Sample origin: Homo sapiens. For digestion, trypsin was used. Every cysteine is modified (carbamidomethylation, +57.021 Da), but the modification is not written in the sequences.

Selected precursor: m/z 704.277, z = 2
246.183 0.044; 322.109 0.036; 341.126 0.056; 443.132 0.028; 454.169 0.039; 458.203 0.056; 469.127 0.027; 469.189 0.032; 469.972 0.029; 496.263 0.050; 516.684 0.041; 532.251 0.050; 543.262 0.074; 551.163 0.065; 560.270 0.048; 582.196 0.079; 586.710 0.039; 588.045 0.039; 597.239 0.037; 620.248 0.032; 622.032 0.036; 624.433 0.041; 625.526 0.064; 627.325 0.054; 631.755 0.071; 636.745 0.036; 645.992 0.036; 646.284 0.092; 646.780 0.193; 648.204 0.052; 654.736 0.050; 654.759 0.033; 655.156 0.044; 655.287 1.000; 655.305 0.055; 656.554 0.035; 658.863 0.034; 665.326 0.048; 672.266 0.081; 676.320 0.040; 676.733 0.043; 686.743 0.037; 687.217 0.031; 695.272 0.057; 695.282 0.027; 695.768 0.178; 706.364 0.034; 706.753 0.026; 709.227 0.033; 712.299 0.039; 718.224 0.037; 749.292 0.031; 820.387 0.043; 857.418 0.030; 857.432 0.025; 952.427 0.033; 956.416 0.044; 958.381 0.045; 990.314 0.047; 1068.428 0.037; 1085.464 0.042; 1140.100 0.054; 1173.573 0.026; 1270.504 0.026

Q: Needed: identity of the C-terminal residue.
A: That is lysine (K).

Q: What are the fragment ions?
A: y2 at 246.183, b4 at 454.169, y8-17(2+) at 469.189, b6-98 at 620.248, precursor-98(2+) at 655.287, precursor-18(2+) at 695.272, precursor-17(2+) at 695.768, b6 at 718.224, b7-98 at 749.292, y9 at 1068.428, y11 at 1270.504

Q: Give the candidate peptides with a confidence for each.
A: {"HSDNPS(ph)EEGEVK": "very high, 99%"}

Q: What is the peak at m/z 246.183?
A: That peak, m/z 246.183, is y2: the last 2 residues (VK), charge 1+.

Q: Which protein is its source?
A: Chromodomain-helicase-DNA-binding protein 2 (CHD2, O14647), residues 1368 to 1379.

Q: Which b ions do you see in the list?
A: b4 and b6.